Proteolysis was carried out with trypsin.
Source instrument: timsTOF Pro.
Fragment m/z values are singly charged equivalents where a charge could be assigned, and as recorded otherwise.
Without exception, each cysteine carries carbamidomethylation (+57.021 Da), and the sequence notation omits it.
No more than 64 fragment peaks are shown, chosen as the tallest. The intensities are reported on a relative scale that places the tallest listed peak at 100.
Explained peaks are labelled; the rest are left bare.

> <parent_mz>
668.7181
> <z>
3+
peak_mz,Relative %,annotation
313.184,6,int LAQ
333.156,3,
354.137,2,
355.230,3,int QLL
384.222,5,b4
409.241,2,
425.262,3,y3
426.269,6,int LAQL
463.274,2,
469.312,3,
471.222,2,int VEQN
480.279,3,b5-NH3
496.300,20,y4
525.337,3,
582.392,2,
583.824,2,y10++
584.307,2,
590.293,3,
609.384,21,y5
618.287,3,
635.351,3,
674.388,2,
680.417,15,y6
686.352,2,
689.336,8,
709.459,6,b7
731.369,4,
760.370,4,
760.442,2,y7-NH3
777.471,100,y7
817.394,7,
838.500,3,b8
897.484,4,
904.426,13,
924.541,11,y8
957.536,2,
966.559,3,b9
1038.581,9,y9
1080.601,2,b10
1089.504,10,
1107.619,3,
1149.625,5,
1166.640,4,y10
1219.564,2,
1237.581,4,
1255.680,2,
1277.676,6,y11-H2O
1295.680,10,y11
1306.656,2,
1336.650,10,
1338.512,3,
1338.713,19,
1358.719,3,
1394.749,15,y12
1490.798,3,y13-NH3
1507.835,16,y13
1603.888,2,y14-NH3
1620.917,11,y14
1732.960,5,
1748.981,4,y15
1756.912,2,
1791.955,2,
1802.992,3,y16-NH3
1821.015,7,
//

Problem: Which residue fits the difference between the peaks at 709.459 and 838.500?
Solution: The distance between the peaks is 129.041, which fits the residue mass of glutamate (E), 129.043.

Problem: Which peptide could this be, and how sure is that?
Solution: {"ALAQLLVEQNFPAIAIHR": 0.99}

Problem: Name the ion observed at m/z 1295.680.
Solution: m/z 1295.680 is assigned as y11, that is, the last 11 residues (EQNFPAIAIHR), charge 1+.

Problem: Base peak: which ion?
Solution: Assignment for m/z 777.471: y7, i.e. the last 7 residues (PAIAIHR), charge 1+.

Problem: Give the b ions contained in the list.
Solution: b4, b7, b8, b9 and b10.